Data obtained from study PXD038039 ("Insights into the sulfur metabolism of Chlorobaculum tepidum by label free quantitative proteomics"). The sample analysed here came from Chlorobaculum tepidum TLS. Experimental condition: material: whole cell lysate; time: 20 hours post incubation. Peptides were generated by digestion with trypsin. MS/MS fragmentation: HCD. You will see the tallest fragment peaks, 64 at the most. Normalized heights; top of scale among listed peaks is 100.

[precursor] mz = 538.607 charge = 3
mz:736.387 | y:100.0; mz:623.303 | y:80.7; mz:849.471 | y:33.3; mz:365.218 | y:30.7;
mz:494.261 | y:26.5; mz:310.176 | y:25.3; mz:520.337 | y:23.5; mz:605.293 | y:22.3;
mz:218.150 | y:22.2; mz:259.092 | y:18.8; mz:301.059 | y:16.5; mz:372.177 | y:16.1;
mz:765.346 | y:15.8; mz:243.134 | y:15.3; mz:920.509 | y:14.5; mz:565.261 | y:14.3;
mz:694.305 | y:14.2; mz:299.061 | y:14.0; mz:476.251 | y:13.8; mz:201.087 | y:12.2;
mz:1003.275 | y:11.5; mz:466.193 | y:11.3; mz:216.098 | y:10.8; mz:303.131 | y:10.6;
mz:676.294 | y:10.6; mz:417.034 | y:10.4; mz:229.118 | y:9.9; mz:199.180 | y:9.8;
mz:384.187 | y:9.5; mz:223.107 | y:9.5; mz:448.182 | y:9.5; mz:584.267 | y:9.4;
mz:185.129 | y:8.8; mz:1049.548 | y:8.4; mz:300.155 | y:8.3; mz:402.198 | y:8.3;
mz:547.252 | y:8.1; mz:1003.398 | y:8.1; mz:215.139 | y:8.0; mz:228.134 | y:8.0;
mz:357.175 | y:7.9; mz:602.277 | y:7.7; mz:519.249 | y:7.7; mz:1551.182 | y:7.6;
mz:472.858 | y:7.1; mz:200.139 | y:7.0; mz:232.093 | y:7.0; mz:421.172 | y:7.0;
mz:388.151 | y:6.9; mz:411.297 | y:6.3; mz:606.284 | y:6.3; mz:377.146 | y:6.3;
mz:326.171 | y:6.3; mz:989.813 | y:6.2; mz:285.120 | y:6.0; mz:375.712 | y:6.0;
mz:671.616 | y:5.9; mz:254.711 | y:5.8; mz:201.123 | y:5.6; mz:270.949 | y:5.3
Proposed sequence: YSSGAVEALIEEFAK
Confidence: 99%
Chemical formula: C73H112N16O25
Monoisotopic mass: 1612.7985 Da
Intensity explained: 72%
Backbone bonds with an ion: 9 of 14
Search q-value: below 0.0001
Interpreted peaks: 736.387 is y6, 623.303 is y5, 849.471 is y7, 365.218 is y3, 494.261 is y4, 605.293 is y5-H2O, 218.150 is y2, 259.092 is internal EE, 372.177 is internal IEE, 765.346 is b8, 243.134 is internal IE, 920.509 is y8, 565.261 is b6, 694.305 is b7, 476.251 is y4-H2O, 201.087 is internal EA, 466.193 is b5, 216.098 is internal SGA, 303.131 is internal SSGA, 676.294 is b7-H2O, 229.118 is internal VE, 223.107 is a2, 448.182 is b5-H2O, 185.129 is internal AL, 1049.548 is y9, 300.155 is internal AVE, 547.252 is b6-H2O, 215.139 is internal IE-CO, 228.134 is internal GAV, 357.175 is internal GAVE, 519.249 is internal IEEF, 200.139 is y2-H2O, 232.093 is internal SSG, 377.146 is b4-H2O, 201.123 is y2-NH3